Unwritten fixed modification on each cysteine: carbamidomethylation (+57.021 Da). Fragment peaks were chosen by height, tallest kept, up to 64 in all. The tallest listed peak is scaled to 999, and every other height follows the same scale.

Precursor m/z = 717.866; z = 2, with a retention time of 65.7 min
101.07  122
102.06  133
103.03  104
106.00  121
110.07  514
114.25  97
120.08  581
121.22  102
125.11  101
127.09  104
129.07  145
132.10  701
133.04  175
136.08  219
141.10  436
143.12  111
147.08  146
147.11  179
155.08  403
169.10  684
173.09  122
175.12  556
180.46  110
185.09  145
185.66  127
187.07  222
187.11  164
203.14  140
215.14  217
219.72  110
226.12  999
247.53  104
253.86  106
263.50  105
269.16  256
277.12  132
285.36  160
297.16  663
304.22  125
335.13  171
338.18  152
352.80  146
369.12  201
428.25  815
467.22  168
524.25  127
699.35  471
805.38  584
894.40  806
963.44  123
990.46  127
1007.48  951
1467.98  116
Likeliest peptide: LSHEGPGSELPAGAL
Assignment confidence: confident, 99%
Lower-ranked matches: n/a
Modified residues: none; Formula: C62H99N17O22; Share of listed intensity explained: 42%; Bond coverage: 7 of 14; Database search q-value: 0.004; Protein match: Dynactin subunit 1 (DCTN1, Q14203); Location: 1134-1148; Species: Homo sapiens; Observed mass: 1433.717 Da; Order not fixed by the main ion series: L1-H3, P6-E9, P11-G13
Peak identities:
- 102.06: imm(E)
- 110.07: imm(H)
- 132.10: y1
- 203.14: y2
- 226.12: internal-PAG
- 297.16: internal-PAGA
- 338.18: b3
- 428.25: y5
- 467.22: b4
- 524.25: b5
- 894.40: b9
- 1007.48: b10

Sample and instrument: The sample under study is from Homo sapiens. The sample: material: brain microvessels; extract: tryptic peptides (FASP). The peptides come from proteins digested with trypsin. Which instrument and fragmentation? Q Exactive HF and HCD.